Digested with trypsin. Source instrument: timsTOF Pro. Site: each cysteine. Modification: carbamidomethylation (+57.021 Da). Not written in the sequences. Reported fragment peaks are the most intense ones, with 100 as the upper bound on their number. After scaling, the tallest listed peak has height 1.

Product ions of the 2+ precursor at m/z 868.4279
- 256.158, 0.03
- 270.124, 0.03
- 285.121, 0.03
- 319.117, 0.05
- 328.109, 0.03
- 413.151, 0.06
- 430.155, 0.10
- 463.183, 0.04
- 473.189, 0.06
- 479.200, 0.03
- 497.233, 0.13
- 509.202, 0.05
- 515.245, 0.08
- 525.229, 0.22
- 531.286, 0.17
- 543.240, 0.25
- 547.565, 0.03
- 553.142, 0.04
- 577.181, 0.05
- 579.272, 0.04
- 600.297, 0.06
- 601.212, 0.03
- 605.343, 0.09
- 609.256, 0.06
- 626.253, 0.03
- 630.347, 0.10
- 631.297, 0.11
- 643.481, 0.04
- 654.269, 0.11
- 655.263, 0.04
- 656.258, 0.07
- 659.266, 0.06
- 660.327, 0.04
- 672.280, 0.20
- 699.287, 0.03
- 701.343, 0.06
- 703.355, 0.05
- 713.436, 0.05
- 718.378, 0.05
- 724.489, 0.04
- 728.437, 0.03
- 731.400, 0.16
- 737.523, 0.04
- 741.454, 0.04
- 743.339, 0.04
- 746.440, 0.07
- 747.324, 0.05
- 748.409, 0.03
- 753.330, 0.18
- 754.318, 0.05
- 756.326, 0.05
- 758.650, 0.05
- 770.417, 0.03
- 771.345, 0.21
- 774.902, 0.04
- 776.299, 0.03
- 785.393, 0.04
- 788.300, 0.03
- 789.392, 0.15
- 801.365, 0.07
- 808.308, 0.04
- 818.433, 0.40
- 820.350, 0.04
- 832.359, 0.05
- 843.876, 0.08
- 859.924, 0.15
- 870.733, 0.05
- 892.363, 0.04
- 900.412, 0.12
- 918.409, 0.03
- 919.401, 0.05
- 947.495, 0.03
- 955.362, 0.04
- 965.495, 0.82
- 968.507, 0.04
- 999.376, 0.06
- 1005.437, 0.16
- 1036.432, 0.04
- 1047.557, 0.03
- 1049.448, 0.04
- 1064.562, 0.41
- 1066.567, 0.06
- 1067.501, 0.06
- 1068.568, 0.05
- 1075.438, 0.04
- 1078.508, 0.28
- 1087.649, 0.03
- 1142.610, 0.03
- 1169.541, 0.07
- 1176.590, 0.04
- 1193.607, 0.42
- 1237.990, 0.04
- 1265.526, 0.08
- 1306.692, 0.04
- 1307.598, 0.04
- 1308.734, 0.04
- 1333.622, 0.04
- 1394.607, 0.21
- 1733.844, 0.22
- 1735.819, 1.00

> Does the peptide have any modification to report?
No reportable modification.

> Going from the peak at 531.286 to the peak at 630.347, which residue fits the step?
Observed difference: 99.061. Matching residue: valine (V). Residue mass: 99.068.

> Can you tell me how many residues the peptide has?
Length: 15 residues.

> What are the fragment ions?
y4 (531.286) | y5 (630.347) | y6 (731.400) | y7 (818.433) | y8 (965.495) | y9 (1064.562) | y10 (1193.607) | y11 (1306.692) | b4 (430.155) | b5 (543.240) | b6 (672.280) | b7 (771.345) | b8 (918.409) | b9 (1005.437) | y8-H2O (947.495) | y9-NH3 (1047.557) | y10-NH3 (1176.590) | b5-H2O (525.229) | b6-H2O (654.269) | b6-NH3 (655.263) | b7-H2O (753.330) | b7-NH3 (754.318) | b8-H2O (900.412) | a5 (515.245)

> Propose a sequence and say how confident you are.
EGDQIEVFSTVEVQR, secure